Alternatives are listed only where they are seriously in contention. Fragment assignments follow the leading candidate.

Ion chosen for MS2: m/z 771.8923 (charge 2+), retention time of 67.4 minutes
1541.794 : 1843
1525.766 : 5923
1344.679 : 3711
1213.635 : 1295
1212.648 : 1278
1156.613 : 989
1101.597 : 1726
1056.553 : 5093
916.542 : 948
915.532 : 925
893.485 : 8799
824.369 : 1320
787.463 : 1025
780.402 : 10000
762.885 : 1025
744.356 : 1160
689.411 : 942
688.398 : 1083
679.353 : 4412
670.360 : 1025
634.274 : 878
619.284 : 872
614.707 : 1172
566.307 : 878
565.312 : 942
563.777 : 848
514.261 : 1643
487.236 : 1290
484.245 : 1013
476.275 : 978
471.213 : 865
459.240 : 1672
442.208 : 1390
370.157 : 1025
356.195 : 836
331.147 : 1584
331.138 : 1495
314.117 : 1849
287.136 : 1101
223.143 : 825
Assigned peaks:
mz,ion
780.40,y6
893.49,y7
1056.55,y8
679.35,y5
314.12,b3-NH3
459.24,a5
331.15,b3
487.24,b5
1212.65,y10
370.16,b4-H2O
762.89,prec-H2O++
565.31,y4
Matches:
1. QAMGVYLTNYQVR: near certain
Modifications: none
Theoretical neutral mass: 1541.7660 Da
Error: +2.6 ppm
Intensity explained: 50%
Cleavages seen: 6 of 12
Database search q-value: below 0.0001
Protein's organism: Schizosaccharomyces pombe
Neutral mass: 1541.770 Da

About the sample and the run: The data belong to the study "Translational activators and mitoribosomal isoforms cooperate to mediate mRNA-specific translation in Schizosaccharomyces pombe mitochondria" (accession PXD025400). In terms of species, the sample is from Schizosaccharomyces pombe 927. Conditions of this sample: material: mitochondria; extract: anti-cMyc immunoprecipitate. Proteins were cut into peptides with trypsin. Instrument of acquisition: timsTOF Pro.